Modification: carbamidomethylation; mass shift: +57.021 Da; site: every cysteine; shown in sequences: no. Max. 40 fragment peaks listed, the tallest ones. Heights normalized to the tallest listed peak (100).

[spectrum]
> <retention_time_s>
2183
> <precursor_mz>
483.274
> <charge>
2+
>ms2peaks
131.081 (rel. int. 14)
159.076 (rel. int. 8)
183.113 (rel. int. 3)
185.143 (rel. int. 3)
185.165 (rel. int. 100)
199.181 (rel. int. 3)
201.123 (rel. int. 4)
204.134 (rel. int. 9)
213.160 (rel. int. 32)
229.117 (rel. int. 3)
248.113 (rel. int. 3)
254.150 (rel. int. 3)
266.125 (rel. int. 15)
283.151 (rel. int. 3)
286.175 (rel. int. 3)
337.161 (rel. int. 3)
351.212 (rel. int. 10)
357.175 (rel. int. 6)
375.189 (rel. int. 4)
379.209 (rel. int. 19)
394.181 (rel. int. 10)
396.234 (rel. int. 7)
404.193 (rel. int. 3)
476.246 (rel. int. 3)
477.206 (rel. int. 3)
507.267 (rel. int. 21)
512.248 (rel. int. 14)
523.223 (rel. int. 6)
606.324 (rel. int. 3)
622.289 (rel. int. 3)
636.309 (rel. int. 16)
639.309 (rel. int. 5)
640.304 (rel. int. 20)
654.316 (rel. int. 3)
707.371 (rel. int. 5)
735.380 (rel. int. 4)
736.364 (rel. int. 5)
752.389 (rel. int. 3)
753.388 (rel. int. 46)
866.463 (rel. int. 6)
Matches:
1. VILGAHQEV - 0.99
Chemical formula: C43H72N12O13; Theoretical neutral mass: 964.5342 Da; Explained intensity: 70%; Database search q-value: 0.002; Cleavage: one end was not made by the enzyme; Residues whose order the peaks leave open: G4-A5, Q7-V9
Peak identities: 185.165 [a2+], 213.160 [b2+], 229.117 [y2-H2O+], 248.113 [y4-NH3++], 266.125 [internal HQ], 337.161 [internal AHQ], 351.212 [b7-H2O++], 357.175 [y3-H2O+], 375.189 [y3+], 379.209 [internal LGAH], 394.181 [internal GAHQ], 512.248 [y4+], 622.289 [y6-H2O+], 640.304 [y6+], 735.380 [y7-H2O+], 736.364 [y7-NH3+], 753.388 [y7+], 866.463 [y8+]

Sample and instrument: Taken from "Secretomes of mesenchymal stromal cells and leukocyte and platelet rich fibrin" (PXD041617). Sample origin: Homo sapiens. Protein cleavage by trypsin. The spectra come from LTQ Orbitrap Elite, and fragmentation was by HCD.